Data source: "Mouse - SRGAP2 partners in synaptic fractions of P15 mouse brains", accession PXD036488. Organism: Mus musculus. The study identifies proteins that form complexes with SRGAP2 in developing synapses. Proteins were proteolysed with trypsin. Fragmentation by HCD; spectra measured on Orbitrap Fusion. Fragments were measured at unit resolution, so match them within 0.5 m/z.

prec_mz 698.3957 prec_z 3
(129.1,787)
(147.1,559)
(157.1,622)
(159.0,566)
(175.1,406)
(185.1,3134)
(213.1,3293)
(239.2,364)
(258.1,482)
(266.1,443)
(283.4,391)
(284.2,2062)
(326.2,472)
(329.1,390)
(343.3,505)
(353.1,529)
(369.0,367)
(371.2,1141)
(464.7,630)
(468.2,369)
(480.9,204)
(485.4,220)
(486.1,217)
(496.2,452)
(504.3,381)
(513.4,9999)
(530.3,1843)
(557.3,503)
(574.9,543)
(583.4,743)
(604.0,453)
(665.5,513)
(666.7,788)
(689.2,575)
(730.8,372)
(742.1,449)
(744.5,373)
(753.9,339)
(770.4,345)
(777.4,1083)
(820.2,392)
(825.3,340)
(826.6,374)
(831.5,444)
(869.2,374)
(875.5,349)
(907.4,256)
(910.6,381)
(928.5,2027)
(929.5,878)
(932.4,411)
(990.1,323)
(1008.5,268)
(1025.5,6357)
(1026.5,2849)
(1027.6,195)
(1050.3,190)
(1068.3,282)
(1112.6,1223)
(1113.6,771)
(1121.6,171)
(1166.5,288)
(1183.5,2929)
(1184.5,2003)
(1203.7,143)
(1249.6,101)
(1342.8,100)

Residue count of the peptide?
19 residues in total.

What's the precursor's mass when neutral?
2092.165 Da; that is (m/z − 1.00728) times 3.

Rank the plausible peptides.
LTELQRDLVGVENLIAPGR (0.95)

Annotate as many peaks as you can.
y1-H2O+ = 157.1 | y1+ = 175.1 | b3-H2O+ = 326.2 | y3+ = 329.1 | b6++ or y7++ = 371.2 | y5+ or y10++ = 513.4 | y16++ = 875.5 | y10+ = 1025.5 | y10+ 13C = 1026.5

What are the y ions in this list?
y1, y3, y10 and y16.

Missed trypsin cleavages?
1 missed, following R6.

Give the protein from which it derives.
FERM, ARHGEF and pleckstrin domain-containing protein 2 (Farp2, Q91VS8), residues 739 to 757.

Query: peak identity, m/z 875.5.
The peak at m/z 875.5 is assigned to y16++, which represents the last 16 residues (LQRDLVGVENLIAPGR), charge 2+.